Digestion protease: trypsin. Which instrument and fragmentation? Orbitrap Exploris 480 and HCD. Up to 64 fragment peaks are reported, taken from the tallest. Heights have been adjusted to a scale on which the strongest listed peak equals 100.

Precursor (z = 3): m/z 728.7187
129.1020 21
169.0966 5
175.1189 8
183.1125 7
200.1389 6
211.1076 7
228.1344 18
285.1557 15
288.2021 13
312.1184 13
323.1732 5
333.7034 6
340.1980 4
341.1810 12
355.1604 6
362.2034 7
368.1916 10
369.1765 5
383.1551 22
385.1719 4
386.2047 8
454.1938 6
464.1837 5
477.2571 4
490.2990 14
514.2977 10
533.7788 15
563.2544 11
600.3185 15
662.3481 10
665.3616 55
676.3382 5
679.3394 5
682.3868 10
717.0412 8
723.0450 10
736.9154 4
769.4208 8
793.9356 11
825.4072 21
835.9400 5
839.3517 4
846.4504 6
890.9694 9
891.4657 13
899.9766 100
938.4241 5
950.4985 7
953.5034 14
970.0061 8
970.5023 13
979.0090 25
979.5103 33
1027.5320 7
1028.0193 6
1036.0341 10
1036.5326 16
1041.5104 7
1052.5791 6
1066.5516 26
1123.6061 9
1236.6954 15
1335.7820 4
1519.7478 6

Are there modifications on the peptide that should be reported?
No, there is none to report.

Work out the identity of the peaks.
362.2034 [y4], 490.2990 [y5], 662.3481 [y7], 825.4072 [y8], 953.5034 [y9], 477.2571 [y9++], 1052.5791 [y10], 1123.6061 [y11], 1236.6954 [y12], 736.9154 [y14++], 793.9356 [y15++], 899.9766 [y17++], 950.4985 [y18++], 979.0090 [y19++], 1036.0341 [y20++], 228.1344 [b2], 285.1557 [b3], 386.2047 [b4], 129.1020 [y1-H2O], 890.9694 [y17-H2O++], 891.4657 [y17-NH3++], 970.0061 [y19-H2O++], 970.5023 [y19-NH3++], 211.1076 [b2-NH3], 368.1916 [b4-H2O], 369.1765 [b4-NH3], 200.1389 [a2], 723.0450 [precursor-NH3+++], 563.2544 [int. PDNHV], 676.3382 [int. PDNHVL], 979.5103 [y19++ iso1], 1036.5326 [y20++ iso1]

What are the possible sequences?
LNGTPDNHVLAVKYGDKGASK [high, 99%]

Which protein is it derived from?
Verru_Chthon cassette protein A (Amuc_0172, B2ULX2), residues 651 to 671.

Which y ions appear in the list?
y4, y5, y7, y8, y9, y10, y11, y12, y14, y15, y17, y18, y19 and y20.